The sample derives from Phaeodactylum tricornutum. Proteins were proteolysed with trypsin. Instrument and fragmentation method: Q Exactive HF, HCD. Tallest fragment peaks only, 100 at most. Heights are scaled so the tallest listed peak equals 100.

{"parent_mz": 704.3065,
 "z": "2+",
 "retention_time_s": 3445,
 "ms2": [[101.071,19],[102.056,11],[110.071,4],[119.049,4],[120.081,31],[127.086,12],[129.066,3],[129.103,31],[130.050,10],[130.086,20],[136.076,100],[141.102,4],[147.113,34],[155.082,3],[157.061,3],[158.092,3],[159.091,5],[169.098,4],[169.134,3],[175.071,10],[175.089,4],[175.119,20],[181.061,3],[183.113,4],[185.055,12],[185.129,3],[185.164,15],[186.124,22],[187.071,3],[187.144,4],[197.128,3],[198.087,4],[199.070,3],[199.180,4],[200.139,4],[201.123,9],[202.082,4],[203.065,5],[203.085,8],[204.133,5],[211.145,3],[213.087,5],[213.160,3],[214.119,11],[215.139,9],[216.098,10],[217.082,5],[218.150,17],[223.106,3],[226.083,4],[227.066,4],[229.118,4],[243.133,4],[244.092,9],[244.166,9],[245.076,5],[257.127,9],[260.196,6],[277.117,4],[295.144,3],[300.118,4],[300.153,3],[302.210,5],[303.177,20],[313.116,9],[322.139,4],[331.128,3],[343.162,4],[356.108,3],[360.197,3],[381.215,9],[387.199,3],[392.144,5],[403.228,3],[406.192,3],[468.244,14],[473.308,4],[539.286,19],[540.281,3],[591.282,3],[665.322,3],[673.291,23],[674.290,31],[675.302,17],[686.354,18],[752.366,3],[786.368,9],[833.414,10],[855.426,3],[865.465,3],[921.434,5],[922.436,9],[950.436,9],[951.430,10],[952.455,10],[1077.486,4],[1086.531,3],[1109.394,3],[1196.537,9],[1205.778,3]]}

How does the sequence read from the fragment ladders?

Precursor at m/z 704.3065 and 2+, hence neutral mass 1406.598 Da.

y series, read from the C-terminus, beginning at water plus a proton (19.018):
y1 147.113: +128.095 = K
y2 218.150: +71.037 = A
y3 381.215: +163.065 = Y
y4 468.244: +87.029 = S
y5 539.286: +71.042 = A
y6 686.354: +147.068 = F
y7 833.414: +147.060 = F
y9 1077.486: +244.072 = a mass that would fit D + E, or M(+15.99) + P
The gap from the last y ion to the whole peptide (MH+) is 330.12, which corresponds to residues not identified by this step

The b ions, taken from the N-terminus, build up from a proton (1.007):
b2 203.065: +202.058 = a mass that would fit A + M, or D + S
b3 331.128: +128.063 = Q

Result: [202.058 Da]Q[244.072 Da]FFASYAK, incomplete where a mass is shown.

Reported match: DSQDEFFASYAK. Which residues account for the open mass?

202.058: DS, 202.059 by calculation
244.072: DE, 244.070 by calculation
The whole peptide comes to 1406.599 Da, against 1406.598 measured.

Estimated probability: 0.99
Matched peaks: 101.071 [immonium Q], 102.056 [immonium E], 120.081 [immonium F], 129.103 [y1-H2O], 130.086 [y1-NH3], 136.076 [immonium Y], 147.113 [y1], 175.071 [a2], 185.055 [b2-H2O], 200.139 [y2-H2O], 201.123 [y2-NH3], 203.065 [b2], 218.150 [y2], 313.116 [b3-H2O], 322.139 [int(ASY)], 331.128 [b3], 381.215 [y3], 392.144 [int(DEF)], 468.244 [y4], 539.286 [y5], 686.354 [y6], 833.414 [y7], 1077.486 [y9]